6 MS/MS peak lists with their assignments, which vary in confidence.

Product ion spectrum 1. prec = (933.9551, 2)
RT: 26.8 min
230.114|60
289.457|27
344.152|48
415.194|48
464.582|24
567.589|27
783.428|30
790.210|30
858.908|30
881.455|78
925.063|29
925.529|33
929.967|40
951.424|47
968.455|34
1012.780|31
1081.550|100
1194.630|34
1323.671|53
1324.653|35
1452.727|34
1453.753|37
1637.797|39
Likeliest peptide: TQNAEEIIQQQTGGAHAA
Posterior probability: 0.90
Not ruled out: none in contention
Formula: C76H123N25O30 | Monoisotopic mass: 1865.8868 Da | Intensity explained: 52% | Precursor neutral mass: 1865.896 Da | Peptide ends: one end was not made by the enzyme
Annotated peaks: 968.455: y(10), 1081.550: y(11) +I, 1194.630: y(12) +I, 1323.671: y(13) +E, 1452.727: y(14) +E, 1637.797: y(16) +NA, 230.114: b(2) +TQ, 344.152: b(3) +N, 415.194: b(4) +A, 951.424: y(10)-17

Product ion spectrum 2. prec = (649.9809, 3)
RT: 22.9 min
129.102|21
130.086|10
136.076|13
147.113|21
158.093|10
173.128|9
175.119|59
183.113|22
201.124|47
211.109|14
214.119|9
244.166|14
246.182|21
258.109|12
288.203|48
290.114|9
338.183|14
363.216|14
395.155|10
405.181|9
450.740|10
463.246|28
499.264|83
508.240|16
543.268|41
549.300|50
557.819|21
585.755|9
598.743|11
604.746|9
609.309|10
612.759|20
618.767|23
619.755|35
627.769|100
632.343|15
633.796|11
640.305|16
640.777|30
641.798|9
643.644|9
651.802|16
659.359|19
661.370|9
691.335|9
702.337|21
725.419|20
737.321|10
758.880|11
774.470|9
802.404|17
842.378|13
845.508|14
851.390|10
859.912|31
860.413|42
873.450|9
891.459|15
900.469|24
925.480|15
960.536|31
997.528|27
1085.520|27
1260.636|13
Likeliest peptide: EVDSLADRFNQSHSDVK via the M+1 peak
Posterior probability: 0.90
Not ruled out: none in contention
Formula: C81H127N25O31 | Monoisotopic mass: 1945.9130 Da | Intensity explained: 23% | Precursor neutral mass: 1946.921 Da (M+1 peak)
Annotated peaks: 147.113: y(1) +K, 246.182: y(2) +V, 609.309: y(10)^2, 702.337: y(12)^2 +AD, 758.880: y(13)^2 +L, 802.404: y(14)^2 +S, 859.912: y(15)^2 +D, 851.390: b(15)^2, 129.102: y(1)-18, 130.086: y(1)-17, 211.109: b(2)-18, 508.240: b(9)-18^2, 842.378: b(15)-18^2, 201.124: a(2), 643.644: precursor-18^3, 860.413: y(15)^2 isotope

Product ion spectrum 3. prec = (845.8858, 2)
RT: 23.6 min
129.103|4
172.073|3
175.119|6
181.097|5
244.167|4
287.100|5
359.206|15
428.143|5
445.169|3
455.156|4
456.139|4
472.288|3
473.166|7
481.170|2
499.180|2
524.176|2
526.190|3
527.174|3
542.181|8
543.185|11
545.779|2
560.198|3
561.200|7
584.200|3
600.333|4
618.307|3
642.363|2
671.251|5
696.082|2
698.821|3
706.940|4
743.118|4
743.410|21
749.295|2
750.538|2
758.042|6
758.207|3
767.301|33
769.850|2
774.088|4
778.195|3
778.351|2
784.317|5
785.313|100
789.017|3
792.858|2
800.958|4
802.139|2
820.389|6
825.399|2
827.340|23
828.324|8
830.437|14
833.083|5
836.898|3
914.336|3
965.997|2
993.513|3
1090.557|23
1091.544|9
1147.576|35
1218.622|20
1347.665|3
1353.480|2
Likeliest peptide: (cam)-GGDGEAGPYSPSSLPSR
Posterior probability: 0.35
Not ruled out: GGD(cam)GEAGPYSPSSLPSR, 0.10
Precursor neutral mass: 1689.757 Da
Annotated peaks (first sequence): 175.119: y(1) +R, 359.206: y(3) +PS, 472.288: y(4) +L, 743.410: y(7) +PSS, 830.437: y(8) +S, 993.513: y(9) +Y, 1090.557: y(10) +P, 545.779: y(10)^2, 1147.576: y(11) +G, 1218.622: y(12) +A, 1347.665: y(13) +E, 172.073: b(2) +(cam)-GG, 287.100: b(3) +D, 473.166: b(5) +GE, 455.156: b(5)-18, 526.190: b(6)-18, 445.169: a(5), 836.898: precursor-18^2

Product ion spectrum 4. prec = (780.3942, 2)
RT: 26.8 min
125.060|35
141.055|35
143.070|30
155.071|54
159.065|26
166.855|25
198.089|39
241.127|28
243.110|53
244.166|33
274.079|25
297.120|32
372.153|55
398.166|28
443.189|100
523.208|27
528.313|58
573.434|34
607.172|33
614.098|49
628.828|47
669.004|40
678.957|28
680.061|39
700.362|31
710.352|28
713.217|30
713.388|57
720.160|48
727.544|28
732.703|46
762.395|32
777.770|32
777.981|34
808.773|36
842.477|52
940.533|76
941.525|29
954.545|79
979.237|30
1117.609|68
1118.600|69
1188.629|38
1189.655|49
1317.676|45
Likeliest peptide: (cam)-ANEAYLQGQLGNPK
Posterior probability: 0.70
Not ruled out: none in contention
Precursor neutral mass: 1558.774 Da
Annotated peaks: 244.166: y(2) +PK, 528.313: y(5) +LGN, 713.388: y(7) +GQ, 954.545: y(9) +LQ, 1117.609: y(10) +Y, 1188.629: y(11) +A, 1317.676: y(12) +E, 243.110: b(2) +(cam)-AN, 372.153: b(3) +E, 443.189: b(4) +A

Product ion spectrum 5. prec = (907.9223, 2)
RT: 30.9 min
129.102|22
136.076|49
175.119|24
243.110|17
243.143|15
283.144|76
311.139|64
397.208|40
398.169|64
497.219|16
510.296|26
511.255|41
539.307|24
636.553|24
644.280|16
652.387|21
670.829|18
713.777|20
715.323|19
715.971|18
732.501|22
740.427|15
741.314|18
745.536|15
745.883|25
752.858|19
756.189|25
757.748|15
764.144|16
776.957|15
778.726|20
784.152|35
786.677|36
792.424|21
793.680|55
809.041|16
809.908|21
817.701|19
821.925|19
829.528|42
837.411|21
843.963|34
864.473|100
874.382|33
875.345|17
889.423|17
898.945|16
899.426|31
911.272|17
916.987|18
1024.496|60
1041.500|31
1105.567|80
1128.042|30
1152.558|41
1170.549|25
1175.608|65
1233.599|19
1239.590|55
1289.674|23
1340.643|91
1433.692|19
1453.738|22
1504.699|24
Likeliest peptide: YFYTSQC(cam)PDINHLR via the M+1 peak
Posterior probability: 0.99
Not ruled out: none in contention
Formula: C81H116N22O24S | Monoisotopic mass: 1812.8254 Da | Intensity explained: 32% | Precursor neutral mass: 1813.830 Da (M+1 peak)
Annotated peaks: 175.119: y(1) +R, 539.307: y(4) +NHL, 652.387: y(5) +I, 864.473: y(7) +PD, 1024.496: y(8) +C(cam), 1152.558: y(9) +Q, 1239.590: y(10) +S, 1340.643: y(11) +T, 670.829: y(11)^2, 311.139: b(2) +YF, 644.280: b(5)-18, 283.144: a(2), 136.076: imm Y

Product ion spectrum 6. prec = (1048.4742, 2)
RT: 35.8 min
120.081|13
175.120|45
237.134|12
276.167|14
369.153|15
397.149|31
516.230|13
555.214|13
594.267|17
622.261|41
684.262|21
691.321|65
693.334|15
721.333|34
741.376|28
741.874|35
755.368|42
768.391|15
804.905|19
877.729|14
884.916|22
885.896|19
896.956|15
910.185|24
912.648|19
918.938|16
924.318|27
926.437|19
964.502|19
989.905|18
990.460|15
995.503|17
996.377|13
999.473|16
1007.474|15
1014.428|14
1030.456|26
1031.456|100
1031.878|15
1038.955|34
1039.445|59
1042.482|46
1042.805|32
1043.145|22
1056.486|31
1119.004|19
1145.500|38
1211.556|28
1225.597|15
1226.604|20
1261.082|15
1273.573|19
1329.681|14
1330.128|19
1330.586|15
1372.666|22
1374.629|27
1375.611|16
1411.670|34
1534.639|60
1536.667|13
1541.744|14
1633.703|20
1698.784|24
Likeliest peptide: DSGHGTEGGSEAIESYLETR via the M+1 peak
Posterior probability: 0.80
Not ruled out: none in contention
Precursor neutral mass: 2094.934 Da (M+1 peak)
Annotated peaks: 175.120: y(1) +R, 276.167: y(2) +T, 768.391: y(6), 1411.670: y(13), 1698.784: y(16) +GTE, 990.460: y(19)^2 +SGH, 397.149: b(4), 555.214: b(6) +GT, 684.262: b(7) +E, 996.377: b(11)-18, 369.153: a(4), 1038.955: precursor-18^2, 1039.445: precursor-17^2

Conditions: Enzyme used for proteolysis: trypsin. Instrument: LTQ Orbitrap Elite, HCD.